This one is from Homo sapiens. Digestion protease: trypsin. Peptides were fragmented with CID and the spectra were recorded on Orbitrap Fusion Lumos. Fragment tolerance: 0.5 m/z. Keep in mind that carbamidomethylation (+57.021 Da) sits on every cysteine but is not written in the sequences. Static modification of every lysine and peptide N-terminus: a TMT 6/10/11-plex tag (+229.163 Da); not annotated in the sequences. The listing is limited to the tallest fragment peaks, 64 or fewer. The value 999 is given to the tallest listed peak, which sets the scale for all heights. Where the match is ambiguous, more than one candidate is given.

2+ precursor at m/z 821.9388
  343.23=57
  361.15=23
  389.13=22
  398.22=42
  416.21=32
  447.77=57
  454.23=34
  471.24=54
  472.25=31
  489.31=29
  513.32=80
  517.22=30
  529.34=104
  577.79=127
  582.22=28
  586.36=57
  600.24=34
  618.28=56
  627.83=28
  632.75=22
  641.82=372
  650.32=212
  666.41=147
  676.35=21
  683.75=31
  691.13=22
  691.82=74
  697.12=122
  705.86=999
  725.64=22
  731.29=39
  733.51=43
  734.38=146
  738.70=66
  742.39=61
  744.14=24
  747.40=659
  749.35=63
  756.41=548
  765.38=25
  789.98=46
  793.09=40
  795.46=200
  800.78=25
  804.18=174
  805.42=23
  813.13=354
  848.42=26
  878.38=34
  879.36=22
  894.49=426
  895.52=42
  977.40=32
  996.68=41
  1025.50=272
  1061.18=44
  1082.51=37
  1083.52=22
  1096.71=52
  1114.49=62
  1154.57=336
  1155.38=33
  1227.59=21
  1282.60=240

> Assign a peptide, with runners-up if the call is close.
SVLHEVMEQQTL
Posterior probability: 0.99

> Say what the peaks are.
361.15  y3
489.31  y4
618.28  y5
749.35  y6
848.42  y7
977.40  y8
1114.49  y9
1227.59  y10
416.21  b2
529.34  b3
666.41  b4
795.46  b5
894.49  b6
1025.50  b7
513.32  b7^2
1154.57  b8
577.79  b8^2
1282.60  b9
641.82  b9^2
705.86  b10^2
756.41  b11^2
343.23  y3-H2O
471.24  y4-H2O
600.24  y5-H2O
731.29  y6-H2O
398.22  b2-H2O
813.13  p-H2O^2
895.52  b6 isotope
1155.38  b8 isotope